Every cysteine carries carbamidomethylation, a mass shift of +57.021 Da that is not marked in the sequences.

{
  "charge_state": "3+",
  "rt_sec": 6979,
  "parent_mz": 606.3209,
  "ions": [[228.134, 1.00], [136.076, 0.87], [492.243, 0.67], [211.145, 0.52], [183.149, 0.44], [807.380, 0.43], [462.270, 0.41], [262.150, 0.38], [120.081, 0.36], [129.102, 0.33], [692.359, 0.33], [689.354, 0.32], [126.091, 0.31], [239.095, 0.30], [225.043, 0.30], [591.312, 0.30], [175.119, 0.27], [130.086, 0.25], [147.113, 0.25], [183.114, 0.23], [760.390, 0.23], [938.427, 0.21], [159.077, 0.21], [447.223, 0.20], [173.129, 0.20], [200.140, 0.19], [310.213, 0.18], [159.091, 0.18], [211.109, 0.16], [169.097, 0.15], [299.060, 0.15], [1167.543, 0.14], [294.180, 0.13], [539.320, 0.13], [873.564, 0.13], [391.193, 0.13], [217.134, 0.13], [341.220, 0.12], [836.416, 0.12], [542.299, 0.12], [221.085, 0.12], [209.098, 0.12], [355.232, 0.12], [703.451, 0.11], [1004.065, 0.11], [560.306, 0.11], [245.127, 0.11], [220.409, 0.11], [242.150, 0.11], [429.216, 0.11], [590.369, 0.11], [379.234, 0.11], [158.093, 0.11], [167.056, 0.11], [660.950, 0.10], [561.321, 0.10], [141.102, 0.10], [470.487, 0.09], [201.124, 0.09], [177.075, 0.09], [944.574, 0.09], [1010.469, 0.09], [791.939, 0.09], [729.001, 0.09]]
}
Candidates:
  LNIPLVSAAMDTVTESR | confident
Calculated monoisotopic mass: 1815.9400 Da; Error: +0.5 ppm; Cleavages seen: 11 of 16; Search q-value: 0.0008
Fragment assignments:
y1	175.119
y2	262.150
y3	391.193
y4	492.243
y5	591.312
y6	692.359
y7	807.380
y8	938.427
y11	1167.543
b2	228.134
b3	341.220
y1-NH3	158.093
y2-NH3	245.127
b2-NH3	211.109
a2	200.140
int(PLV)	310.213
int(PLVSAA)	539.320

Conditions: enzyme=trypsin. The peptide ions were fragmented by HCD; the mass spectrometer was Q Exactive.